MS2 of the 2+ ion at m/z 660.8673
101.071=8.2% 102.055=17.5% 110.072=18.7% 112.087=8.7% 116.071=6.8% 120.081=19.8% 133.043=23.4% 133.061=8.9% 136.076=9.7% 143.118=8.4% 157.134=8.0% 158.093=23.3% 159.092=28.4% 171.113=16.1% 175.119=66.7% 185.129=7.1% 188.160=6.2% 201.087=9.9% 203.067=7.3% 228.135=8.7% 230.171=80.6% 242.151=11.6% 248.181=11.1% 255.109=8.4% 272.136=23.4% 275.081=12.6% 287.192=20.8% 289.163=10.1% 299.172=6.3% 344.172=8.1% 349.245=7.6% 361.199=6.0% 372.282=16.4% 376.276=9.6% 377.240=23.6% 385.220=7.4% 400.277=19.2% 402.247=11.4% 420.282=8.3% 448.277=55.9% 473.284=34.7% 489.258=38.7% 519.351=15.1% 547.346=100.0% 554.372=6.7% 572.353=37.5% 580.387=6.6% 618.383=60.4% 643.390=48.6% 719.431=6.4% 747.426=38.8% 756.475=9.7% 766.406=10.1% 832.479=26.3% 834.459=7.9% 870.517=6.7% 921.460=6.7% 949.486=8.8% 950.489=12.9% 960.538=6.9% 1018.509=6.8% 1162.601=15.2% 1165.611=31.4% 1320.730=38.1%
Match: [+229.1629]-GIFLGDQWR
Confidence in the match: very high
Alternative assignments: none
Modifications: a TMT 6/10/11-plex tag on the N-terminus
Calculated mass: 1319.7189 Da
Intensity explained: 43%
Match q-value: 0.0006
From protein: Pumilio homolog 1 (PUM1, Q14671)
Position in protein: 165-173
Neutral mass: 1319.720 Da
Residues whose order the peaks leave open: L4-D6
Peak labels: 101.071 [Q immonium], 112.087 [R-NH3 immonium], 120.081 [F immonium], 158.093 [y1-NH3], 159.092 [W immonium], 175.119 [y1], 230.171 [whole tag], 287.192 [b1], 344.172 [y2-NH3], 361.199 [y2], 372.282 [a2], 400.277 [b2], 489.258 [y3], 519.351 [a3], 547.346 [b3], 832.479 [b6], 921.460 [y7], 960.538 [b7], 1320.730 [p]

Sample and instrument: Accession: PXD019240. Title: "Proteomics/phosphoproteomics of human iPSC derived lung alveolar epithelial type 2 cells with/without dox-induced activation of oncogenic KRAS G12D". Taxonomy: Homo sapiens. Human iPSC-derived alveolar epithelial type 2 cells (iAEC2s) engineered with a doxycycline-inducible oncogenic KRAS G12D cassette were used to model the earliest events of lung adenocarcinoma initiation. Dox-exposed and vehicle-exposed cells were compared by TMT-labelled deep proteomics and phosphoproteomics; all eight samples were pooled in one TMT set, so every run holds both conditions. Proteins were digested with trypsin. Tandem mass spectra were obtained on Q Exactive HF-X. Processing: isotope clusters collapsed and converted to charge 1; other peaks left as measured.